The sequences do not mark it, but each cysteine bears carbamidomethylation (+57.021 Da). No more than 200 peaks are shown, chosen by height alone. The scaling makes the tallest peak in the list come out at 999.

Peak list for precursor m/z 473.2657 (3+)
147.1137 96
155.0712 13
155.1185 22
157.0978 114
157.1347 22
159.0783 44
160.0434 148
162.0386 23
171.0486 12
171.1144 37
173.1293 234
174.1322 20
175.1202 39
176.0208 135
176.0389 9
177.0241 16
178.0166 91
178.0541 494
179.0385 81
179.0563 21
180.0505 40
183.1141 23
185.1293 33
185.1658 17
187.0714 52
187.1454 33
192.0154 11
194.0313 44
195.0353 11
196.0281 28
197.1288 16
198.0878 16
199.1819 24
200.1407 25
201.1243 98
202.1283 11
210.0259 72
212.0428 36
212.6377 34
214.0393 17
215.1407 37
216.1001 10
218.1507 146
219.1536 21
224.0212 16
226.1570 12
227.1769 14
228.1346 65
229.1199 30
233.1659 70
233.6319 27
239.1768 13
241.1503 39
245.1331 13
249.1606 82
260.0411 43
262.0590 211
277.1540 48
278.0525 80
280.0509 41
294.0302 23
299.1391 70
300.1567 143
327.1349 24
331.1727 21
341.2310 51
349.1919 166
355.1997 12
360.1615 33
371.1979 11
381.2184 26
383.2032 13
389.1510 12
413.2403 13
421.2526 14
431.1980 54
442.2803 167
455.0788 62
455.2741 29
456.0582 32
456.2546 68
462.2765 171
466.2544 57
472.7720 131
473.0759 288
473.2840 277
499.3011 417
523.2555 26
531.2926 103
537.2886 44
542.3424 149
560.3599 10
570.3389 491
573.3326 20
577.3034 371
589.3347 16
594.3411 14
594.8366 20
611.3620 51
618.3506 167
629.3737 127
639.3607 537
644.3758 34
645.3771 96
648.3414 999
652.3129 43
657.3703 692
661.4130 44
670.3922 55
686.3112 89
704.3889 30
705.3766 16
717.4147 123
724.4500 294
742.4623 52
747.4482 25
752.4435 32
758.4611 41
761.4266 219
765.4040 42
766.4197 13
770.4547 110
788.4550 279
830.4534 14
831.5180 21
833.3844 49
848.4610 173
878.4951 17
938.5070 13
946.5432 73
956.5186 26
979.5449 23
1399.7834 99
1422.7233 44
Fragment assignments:
- 147.1137: y_1
- 157.1347: internal AI-28
- 159.0783: internal TG
- 185.1293: internal AI
- 187.0714: internal AD
- 187.1454: internal IT-28
- 197.1288: internal IT-18
- 198.0878: internal GAS-18
- 200.1407: y_2-18
- 201.1243: y_2-17
- 202.1283: y_2-17+i
- 212.6377: b_4-18(2+)
- 215.1407: internal IT
- 216.1001: internal GAS
- 218.1507: y_2
- 219.1536: y_2+i
- 229.1199: internal DI
- 241.1503: b_5-18(2+)
- 245.1331: internal IM
- 300.1567: internal LAD
- 341.2310: b_3
- 349.1919: y_3
- 360.1615: internal DIM
- 381.2184: y_7(2+)
- 413.2403: internal LADI
- 421.2526: b_9(2+)
- 431.1980: internal ADIM
- 442.2803: b_4
- 462.2765: y_4
- 499.3011: b_5
- 542.3424: a_6
- 570.3389: b_6
- 577.3034: y_5
- 629.3737: a_7
- 639.3607: b_7-18
- 648.3414: y_6
- 657.3703: b_7
- 742.4623: a_8
- 752.4435: b_8-18
- 761.4266: y_7
- 770.4547: b_8
- 830.4534: y_8-18
- 848.4610: y_8
- 938.5070: b_10-18
- 956.5186: b_10
Best hit: RAITGASLADIMAK
Estimated probability: 0.99
PTMs: none | Calculated monoisotopic mass: 1416.7759 Da | Precursor mass error: -0.4 ppm | Explained intensity: 51% | Backbone bonds with an ion: 11 of 13 | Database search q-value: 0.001 | Organism: Homo sapiens | Measured neutral mass: 1416.775 Da | Cleavage: one end was not made by the enzyme

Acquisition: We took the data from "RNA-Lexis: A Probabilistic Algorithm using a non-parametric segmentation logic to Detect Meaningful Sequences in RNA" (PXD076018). Taxon: Homo sapiens. The digesting enzyme was trypsin. What were the spectra measured on? Orbitrap Exploris 480. These are deconvoluted peaks, so an ion of higher charge, the precursor included, can appear at its 1+ m/z.